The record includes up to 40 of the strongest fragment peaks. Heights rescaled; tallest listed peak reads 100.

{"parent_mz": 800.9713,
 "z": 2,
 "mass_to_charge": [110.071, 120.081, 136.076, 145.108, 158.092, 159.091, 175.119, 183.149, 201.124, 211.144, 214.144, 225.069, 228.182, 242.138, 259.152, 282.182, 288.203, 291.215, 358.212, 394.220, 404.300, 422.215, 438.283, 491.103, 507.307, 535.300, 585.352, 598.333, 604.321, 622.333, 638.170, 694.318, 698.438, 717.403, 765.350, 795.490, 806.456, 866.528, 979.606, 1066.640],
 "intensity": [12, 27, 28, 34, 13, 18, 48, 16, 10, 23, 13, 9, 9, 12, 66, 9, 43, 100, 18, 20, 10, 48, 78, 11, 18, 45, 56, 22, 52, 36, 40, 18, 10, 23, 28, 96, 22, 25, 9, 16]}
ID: (+144.10)-NYLSLAPLFFK(+144.10)
Reliability: secure, 99%
Theoretical neutral mass: 1599.9268 Da; Precursor error: +0.8 ppm; Intensity explained: 74%; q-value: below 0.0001; Protein: AP-3 complex subunit delta-1 (Ap3d1, O54774); Organism: Mus musculus; Neutral mass: 1599.928 Da
Fragment annotation: y1 = 291.215, y2 = 438.283, y3 = 585.352, y4 = 698.438, y5 = 795.490, y6 = 866.528, y7 = 979.606, y8 = 1066.640, b1 = 259.152, b2 = 422.215, b3 = 535.300, b4 = 622.333, b6 = 806.456, b4-H2O = 604.321, b5-H2O = 717.403, a2 = 394.220, a3 = 507.307, internal PL-CO = 183.149, internal LS = 201.124, internal PL = 211.144, internal LAP = 282.182, internal PLF = 358.212, F immonium = 120.081, Y immonium = 136.076, cleaved tag = 145.108

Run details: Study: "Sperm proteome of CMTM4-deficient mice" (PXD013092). Taxon: Mus musculus. The sample: material: sperm; itraq mix: Cmtm4 knockout and wild type. Digestion protease: trypsin. Instrument: Q Exactive.